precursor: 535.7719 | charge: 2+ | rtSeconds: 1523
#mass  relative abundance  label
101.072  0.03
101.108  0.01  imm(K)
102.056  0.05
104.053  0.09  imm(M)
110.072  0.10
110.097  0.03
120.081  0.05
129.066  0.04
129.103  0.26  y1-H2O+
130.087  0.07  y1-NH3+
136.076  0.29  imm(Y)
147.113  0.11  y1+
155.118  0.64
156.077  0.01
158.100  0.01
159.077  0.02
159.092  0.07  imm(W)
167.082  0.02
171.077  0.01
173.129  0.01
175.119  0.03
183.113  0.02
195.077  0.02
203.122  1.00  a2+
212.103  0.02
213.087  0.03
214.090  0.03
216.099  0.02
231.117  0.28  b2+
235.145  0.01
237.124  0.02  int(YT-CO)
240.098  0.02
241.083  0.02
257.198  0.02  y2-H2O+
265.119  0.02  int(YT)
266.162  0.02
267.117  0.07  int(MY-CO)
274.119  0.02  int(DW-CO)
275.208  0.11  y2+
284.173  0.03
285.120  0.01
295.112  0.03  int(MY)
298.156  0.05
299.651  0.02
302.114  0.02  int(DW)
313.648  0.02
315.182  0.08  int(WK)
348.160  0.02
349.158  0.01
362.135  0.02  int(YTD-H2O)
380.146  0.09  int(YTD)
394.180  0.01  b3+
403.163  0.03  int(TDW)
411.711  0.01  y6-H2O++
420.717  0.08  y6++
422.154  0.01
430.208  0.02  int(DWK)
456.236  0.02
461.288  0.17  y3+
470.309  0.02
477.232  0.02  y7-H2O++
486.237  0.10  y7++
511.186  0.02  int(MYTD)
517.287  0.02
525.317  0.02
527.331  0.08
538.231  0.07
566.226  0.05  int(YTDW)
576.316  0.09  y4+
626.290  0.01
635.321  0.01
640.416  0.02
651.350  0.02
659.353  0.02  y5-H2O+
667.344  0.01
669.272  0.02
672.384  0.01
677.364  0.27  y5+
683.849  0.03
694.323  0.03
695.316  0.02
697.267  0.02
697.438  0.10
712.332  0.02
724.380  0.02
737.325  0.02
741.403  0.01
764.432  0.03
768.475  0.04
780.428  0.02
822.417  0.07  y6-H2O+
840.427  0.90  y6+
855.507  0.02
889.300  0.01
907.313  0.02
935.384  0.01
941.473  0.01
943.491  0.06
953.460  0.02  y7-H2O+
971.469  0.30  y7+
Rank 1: VMYTDWKK
Estimated confidence: 99%
Modified residues: none; Elemental formula: C50H75N11O13S; Calculated mass: 1069.5267 Da; Precursor error: +2.4 ppm

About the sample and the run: This one is from Homo sapiens. The sample: material: blood plasma; clinical group: obesity; extract: undepleted plasma digest. Fragmentation technique: HCD.